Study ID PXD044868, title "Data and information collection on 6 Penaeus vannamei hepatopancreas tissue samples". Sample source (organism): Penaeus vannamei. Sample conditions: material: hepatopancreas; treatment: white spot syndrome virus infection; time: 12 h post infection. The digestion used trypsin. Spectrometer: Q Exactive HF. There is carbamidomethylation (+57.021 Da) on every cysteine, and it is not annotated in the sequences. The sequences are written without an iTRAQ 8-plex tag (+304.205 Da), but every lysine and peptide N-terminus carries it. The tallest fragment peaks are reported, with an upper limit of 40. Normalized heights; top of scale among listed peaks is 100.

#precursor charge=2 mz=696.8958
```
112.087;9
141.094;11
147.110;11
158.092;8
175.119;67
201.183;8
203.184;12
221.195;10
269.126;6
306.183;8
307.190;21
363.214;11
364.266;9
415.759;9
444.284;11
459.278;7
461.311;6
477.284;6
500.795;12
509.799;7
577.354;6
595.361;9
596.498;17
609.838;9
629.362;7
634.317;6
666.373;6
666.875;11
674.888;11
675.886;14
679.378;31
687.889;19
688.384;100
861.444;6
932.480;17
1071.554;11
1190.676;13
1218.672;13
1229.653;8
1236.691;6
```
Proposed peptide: RANIASTAER
Estimated confidence: high, 99%
Lower-ranked matches: n/a
Mods: only the fixed ones
Formula: C50[13C]7H101N20[15N]O19
Error: -1.2 ppm
Cleavages seen: 7 of 9
Termini: one end was not made by the enzyme
Peak annotations:
```
112.087;9 (imm. R-NH3)
141.094;11 (none)
147.110;11 (none)
158.092;8 (y1-NH3)
175.119;67 (y1)
201.183;8 (none)
203.184;12 (none)
221.195;10 (none)
269.126;6 (none)
306.183;8 (none)
307.190;21 (none)
363.214;11 (none)
364.266;9 (none)
415.759;9 (b5++)
444.284;11 (none)
459.278;7 (b6++)
461.311;6 (b1)
477.284;6 (none)
500.795;12 (b7-H2O++)
509.799;7 (b7++)
577.354;6 (none)
595.361;9 (none)
596.498;17 (none)
609.838;9 (b9++)
629.362;7 (b3-NH3)
634.317;6 (y6)
666.373;6 (none)
666.875;11 (none)
674.888;11 (none)
675.886;14 (none)
679.378;31 (none)
687.889;19 (prec-H2O++)
688.384;100 (prec-NH3++)
861.444;6 (y8)
932.480;17 (y9)
1071.554;11 (none)
1190.676;13 (a9)
1218.672;13 (b9)
1229.653;8 (none)
1236.691;6 (none)
```